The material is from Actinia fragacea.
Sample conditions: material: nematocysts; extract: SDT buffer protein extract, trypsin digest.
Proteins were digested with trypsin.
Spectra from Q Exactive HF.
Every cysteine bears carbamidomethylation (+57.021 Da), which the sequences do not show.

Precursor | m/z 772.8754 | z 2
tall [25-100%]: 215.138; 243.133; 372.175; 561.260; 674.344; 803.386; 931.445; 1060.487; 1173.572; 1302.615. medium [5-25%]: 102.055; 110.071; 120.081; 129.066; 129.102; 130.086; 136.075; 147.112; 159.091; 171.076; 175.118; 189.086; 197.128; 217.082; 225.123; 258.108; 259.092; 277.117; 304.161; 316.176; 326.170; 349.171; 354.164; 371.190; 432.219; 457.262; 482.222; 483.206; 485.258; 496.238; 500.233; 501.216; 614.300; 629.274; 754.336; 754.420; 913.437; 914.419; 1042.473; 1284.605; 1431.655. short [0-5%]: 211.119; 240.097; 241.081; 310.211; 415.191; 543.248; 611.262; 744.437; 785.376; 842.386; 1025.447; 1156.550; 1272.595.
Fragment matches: immonium E = 102.055, y1 = 175.118, a2 = 215.138, b2-H2O = 225.123, int. EQ-H2O = 240.097, int. EE-H2O = 241.081, b2 = 243.133, int. EQ = 258.108, int. EE = 259.092, y2 = 304.161, b3-H2O = 354.164, int. LEQ = 371.190, b3 = 372.175, y3-NH3 = 415.191, y3 = 432.219, a4 = 457.262, b4 = 485.258, int. ELEQ = 500.233, int. EELE = 501.216, y4-H2O = 543.248, y4 = 561.260, b5 = 614.300, y5 = 674.344, y6-H2O = 785.376, y6 = 803.386, y7-H2O = 913.437, y7-NH3 = 914.419, y7 = 931.445, y8-H2O = 1042.473, y8 = 1060.487, y9-NH3 = 1156.550, y9 = 1173.572, y10-H2O = 1284.605, y10 = 1302.615, y11 = 1431.655
Likeliest peptide: IEELEQELEQER
Estimated confidence: 99%
Next best: none
PTMs: none
Elemental formula: C64H105N17O27
Mass error: -0.2 ppm
Intensity explained: 79%
Cleavages seen: 11 of 11
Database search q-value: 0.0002
From protein: Myosin heavy chain, striated muscle-like isoform X1 (LOC116299520, A0A6P8IE54)
Order not fixed by the main ion series: none